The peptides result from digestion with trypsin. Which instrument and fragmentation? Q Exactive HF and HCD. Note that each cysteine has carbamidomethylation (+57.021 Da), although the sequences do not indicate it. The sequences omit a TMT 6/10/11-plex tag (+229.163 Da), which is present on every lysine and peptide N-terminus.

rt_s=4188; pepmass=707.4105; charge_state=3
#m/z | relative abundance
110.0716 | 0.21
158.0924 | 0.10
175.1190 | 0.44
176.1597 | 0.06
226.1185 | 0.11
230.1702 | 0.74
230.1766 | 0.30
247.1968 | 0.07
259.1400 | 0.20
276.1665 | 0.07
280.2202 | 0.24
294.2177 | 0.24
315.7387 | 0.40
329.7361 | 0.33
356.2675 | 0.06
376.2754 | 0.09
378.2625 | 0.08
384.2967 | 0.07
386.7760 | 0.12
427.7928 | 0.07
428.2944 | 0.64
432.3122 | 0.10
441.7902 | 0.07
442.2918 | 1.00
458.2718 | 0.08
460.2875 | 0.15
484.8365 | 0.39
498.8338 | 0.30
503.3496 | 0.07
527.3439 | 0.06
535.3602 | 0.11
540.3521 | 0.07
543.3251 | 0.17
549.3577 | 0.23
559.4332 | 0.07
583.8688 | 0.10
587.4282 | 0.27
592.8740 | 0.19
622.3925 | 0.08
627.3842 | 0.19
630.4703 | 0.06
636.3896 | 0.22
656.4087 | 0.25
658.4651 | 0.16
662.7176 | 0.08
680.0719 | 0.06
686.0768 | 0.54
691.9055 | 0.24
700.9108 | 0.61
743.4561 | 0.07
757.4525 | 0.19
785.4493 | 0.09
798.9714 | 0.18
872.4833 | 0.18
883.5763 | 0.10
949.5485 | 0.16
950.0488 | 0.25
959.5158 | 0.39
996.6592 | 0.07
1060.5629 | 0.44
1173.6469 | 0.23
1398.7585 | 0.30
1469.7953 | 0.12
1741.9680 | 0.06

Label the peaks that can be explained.
y1 (175.1190); y2 (276.1665); y4 (460.2875); b1 (587.4282); b1^2 (294.2177); b2 (658.4651); b2^2 (329.7361); b3^2 (378.2625); b4 (883.5763); b4^2 (442.2918); b5 (996.6592); b5^2 (498.8338); b6^2 (549.3577); b7^2 (592.8740); b8^2 (636.3896); b9^2 (700.9108); b10^2 (757.4525); y1-NH3 (158.0924); y2-NH3 (259.1400); y5-CH4SO (543.3251); y6-CH4SO (656.4087); y7-CH4SO (785.4493); y8-CH4SO (872.4833); y9-CH4SO (959.5158); y10-CH4SO (1060.5629); y11-CH4SO (1173.6469); y13-CH4SO (1398.7585); y14-CH4SO (1469.7953); b6-H2O^2 (540.3521); b7-H2O^2 (583.8688); b8-H2O^2 (627.3842); b9-H2O^2 (691.9055); a1 (559.4332); a2 (630.4703); prec-CH4SO^3 (686.0768); PQ internal (226.1185); whole tag (230.1702)

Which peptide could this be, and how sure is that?
KAPQLTSSELM(ox)AITR [confident]

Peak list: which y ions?
y1, y2 and y4.

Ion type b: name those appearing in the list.
b1, b2, b3, b4, b5, b6, b7, b8, b9 and b10.

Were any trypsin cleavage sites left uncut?
1; cleavage was missed after K1.